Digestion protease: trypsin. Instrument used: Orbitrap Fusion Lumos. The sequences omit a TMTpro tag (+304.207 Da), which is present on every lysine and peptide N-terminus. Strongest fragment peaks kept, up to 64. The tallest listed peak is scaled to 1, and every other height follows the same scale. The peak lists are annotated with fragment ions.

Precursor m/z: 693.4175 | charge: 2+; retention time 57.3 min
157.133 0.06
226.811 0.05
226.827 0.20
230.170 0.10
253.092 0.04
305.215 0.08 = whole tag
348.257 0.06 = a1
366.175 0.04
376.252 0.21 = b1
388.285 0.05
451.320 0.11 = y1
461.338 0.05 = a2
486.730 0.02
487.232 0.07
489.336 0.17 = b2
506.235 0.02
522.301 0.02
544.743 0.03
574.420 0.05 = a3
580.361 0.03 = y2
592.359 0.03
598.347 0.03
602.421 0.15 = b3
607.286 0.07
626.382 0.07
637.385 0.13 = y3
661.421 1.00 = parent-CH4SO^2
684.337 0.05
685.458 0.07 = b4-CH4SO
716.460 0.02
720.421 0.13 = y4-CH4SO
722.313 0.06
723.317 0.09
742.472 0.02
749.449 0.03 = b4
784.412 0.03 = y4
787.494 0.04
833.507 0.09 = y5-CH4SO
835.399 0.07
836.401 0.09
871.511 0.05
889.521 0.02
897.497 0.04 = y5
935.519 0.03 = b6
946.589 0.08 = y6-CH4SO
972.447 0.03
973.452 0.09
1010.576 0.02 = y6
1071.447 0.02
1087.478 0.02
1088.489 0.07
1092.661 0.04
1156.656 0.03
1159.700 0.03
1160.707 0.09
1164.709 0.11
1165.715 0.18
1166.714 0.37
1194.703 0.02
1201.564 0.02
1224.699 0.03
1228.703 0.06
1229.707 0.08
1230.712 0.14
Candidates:
  ALLM[+15.9949]GEK (near certain, 99%)
Modifications: oxidation on M4
Formula: C49[13C]14H110N10[15N]4O17S
Mass error: -2.9 ppm
Cleavages seen: 6 of 6
Residues whose order the peaks leave open: none